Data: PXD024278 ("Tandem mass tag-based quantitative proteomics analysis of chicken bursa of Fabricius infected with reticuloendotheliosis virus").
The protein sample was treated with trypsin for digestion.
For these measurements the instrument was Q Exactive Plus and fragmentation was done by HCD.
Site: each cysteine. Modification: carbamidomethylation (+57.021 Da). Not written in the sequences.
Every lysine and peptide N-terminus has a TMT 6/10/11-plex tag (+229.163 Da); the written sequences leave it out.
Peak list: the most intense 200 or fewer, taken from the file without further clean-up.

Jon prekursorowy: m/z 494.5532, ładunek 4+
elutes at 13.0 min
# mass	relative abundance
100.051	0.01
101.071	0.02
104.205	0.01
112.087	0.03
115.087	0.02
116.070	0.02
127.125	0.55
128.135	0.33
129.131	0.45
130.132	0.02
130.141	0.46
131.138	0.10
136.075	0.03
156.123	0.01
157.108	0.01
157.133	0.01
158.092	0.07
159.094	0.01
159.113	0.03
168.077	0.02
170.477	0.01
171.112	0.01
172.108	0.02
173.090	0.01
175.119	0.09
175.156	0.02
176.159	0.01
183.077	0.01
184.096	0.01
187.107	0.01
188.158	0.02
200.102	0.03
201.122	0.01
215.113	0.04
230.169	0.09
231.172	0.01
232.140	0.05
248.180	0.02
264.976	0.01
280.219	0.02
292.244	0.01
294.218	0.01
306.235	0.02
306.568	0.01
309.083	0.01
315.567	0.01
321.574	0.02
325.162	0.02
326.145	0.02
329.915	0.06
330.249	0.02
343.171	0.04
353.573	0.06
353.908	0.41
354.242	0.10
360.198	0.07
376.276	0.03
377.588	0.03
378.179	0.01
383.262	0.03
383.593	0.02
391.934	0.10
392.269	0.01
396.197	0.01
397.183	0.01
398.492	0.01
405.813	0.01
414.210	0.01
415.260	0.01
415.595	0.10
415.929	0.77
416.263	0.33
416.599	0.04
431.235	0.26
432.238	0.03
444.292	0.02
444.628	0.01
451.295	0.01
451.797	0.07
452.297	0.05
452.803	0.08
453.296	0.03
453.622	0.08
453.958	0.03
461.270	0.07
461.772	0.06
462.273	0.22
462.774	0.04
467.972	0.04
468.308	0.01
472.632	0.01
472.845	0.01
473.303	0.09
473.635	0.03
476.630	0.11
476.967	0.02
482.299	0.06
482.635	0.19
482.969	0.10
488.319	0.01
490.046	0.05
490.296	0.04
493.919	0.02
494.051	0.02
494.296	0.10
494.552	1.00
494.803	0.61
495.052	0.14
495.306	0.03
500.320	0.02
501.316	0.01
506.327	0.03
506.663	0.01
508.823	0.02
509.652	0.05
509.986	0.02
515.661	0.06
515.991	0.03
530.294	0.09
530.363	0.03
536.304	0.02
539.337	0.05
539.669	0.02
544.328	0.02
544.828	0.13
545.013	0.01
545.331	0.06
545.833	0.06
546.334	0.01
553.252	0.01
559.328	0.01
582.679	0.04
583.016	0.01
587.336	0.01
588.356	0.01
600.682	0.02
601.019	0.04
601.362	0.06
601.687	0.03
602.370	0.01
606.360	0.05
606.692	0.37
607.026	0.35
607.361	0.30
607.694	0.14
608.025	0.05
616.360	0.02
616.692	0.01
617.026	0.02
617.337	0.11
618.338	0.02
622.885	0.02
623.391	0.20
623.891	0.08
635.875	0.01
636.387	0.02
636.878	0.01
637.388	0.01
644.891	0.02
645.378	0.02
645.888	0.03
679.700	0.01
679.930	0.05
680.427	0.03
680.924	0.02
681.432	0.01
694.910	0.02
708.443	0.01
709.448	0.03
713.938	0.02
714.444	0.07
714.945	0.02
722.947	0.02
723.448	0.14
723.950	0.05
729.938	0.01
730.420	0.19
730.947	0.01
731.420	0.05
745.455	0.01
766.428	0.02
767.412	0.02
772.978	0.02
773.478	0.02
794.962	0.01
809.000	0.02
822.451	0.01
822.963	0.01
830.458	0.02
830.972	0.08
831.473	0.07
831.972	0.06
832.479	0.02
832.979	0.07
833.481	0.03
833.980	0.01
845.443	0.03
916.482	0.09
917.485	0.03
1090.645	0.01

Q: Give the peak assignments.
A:
494.552	precursor⁴⁺
415.929	b5³⁺
494.803	precursor⁴⁺ isotope
127.125	reporter ion
130.141	reporter ion
129.131	reporter ion
353.908	b3³⁺
128.135	reporter ion
416.263	b5³⁺ isotope
431.235	y4
623.391	b5²⁺
482.635	b7³⁺
730.420	y7
495.052	precursor⁴⁺ 2nd isotope
723.448	b7²⁺
617.337	y6
131.138	reporter ion
354.242	b3³⁺ isotope
482.969	b7³⁺ isotope
230.169	intact tag
916.482	y9
175.119	y1
623.891	b5²⁺ isotope
453.622	b6³⁺
360.198	y3
714.444	b7-H2O²⁺
158.092	y1-NH3
515.661	b8³⁺
232.140	y2
731.420	y7 isotope
723.950	b7²⁺ isotope
490.046	precursor-H2O⁴⁺
539.337	b9³⁺
679.930	b6²⁺
490.296	precursor-NH3⁴⁺
215.113	y2-NH3
416.599	b5³⁺ 2nd isotope
343.171	y3-NH3
432.238	y4 isotope
453.958	b6³⁺ isotope
495.306	precursor⁴⁺ 3rd isotope
530.363	b3²⁺
515.991	b8³⁺ isotope
680.427	b6²⁺ isotope
159.113	int SV-CO
112.087	R-NH3 immonium
200.102	int AQ
377.588	b4³⁺
845.443	y8
917.485	y9 isotope
714.945	b7-H2O²⁺ isotope
101.071	Q immonium
772.978	b8²⁺
172.108	int AQ-CO
680.924	b6²⁺ 2nd isotope
539.669	b9³⁺ isotope
618.338	y6 isotope
773.478	b8²⁺ isotope
544.328	int KDA
130.132	reporter ion
187.107	int SV
414.210	y4-NH3
681.432	b6²⁺ 3rd isotope
294.218	b1²⁺
315.567	b2³⁺
231.172	intact tag isotope
201.122	int LS
157.108	y1-H2O
472.845	b2²⁺
171.112	int VA
159.094	y1-NH3 isotope

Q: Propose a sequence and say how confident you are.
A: KKDADLSVAQGR [very strong]

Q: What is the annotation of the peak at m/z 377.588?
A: It is b4³⁺ at m/z 377.588: the first 4 residues (KKDA), charge 3+.